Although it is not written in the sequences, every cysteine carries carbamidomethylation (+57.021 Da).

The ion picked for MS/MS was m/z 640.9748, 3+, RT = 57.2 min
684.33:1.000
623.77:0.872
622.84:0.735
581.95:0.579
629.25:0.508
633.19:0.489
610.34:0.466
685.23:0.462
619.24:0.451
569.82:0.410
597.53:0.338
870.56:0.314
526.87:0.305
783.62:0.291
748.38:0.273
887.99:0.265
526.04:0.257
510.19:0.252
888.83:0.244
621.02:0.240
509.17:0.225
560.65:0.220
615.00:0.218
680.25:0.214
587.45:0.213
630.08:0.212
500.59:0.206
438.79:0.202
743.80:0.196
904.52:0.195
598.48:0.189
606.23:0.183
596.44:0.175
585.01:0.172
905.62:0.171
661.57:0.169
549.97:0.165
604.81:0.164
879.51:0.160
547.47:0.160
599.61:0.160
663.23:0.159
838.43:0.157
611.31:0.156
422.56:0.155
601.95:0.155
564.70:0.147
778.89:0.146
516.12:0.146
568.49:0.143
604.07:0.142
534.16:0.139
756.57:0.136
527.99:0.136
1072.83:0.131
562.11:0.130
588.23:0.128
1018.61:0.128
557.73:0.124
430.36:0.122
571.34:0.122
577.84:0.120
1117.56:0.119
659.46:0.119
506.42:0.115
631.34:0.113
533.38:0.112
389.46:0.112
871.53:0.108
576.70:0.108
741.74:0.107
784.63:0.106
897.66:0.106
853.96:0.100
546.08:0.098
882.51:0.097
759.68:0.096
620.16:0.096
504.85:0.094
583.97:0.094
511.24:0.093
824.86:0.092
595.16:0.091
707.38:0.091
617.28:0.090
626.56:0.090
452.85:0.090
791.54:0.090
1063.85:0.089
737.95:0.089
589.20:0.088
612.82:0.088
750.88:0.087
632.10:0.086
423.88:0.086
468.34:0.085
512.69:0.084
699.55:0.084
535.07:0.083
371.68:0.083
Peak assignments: 597.53 = y_5 | 684.33 = y_6 +S | 783.62 = y_7 +V | 870.56 = y_8 +S | 904.52 = b_8 | 452.85 = b_8(2+) | 569.82 = b_10(2+) +FS | 619.24 = b_11(2+) +V | 887.99 = b_16(2+) | 610.34 = b_11-H2O(2+) | 685.23 = y_6 isotope | 784.63 = y_7 isotope | 871.53 = y_8 isotope
Best hit: YCSHSGLVFSVSSSYIK, very strong, 99%
Modifications: only the fixed ones | Precursor error: -3.2 ppm | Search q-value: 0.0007 | Source protein: Kinesin-like protein KIF21B (Kif21b, Q9QXL1) | Organism: Mus musculus | Measured neutral mass: 1919.903 Da | Residues whose order the peaks leave open: Y1-V8, S13-I16

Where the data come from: Organism of origin: Mus musculus. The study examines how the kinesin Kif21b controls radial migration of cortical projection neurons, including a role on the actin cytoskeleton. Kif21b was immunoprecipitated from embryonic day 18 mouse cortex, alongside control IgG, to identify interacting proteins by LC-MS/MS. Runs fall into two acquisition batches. Sample details: material: brain cortex; time: embryonic day 18. The digesting enzyme was trypsin. Spectra from Orbitrap Exploris 480, fragmentation method CID. Fragment tolerance: 0.5 m/z.